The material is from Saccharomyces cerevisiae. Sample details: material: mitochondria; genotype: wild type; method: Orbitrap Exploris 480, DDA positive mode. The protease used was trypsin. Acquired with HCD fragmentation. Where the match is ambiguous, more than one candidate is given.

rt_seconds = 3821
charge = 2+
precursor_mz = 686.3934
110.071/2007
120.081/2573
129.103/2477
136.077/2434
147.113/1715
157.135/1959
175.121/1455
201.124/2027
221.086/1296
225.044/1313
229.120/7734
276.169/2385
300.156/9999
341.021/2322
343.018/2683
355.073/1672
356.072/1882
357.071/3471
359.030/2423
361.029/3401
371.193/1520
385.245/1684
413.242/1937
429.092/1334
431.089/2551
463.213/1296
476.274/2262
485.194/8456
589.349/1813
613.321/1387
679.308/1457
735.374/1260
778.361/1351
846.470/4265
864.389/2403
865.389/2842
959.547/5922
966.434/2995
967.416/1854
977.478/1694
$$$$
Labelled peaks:
  147.113 y1
  476.274 y4
  846.470 y7
  959.547 y8
  229.120 b2
  300.156 b3
  413.242 b4
  129.103 y1-18
  201.124 a2
  385.245 a4
  371.193 int IEQ
Sequence: IDAIIEQLELSK
Conf.: secure
Other contenders: none
Modifications: none
Matched intensity: 39%
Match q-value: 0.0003
Protein match: Presequence protease, mitochondrial (CYM1, P32898)
Neutral mass: 1370.772 Da
Residues the ladder does not order: I1-D2, E6-L8, E9-S11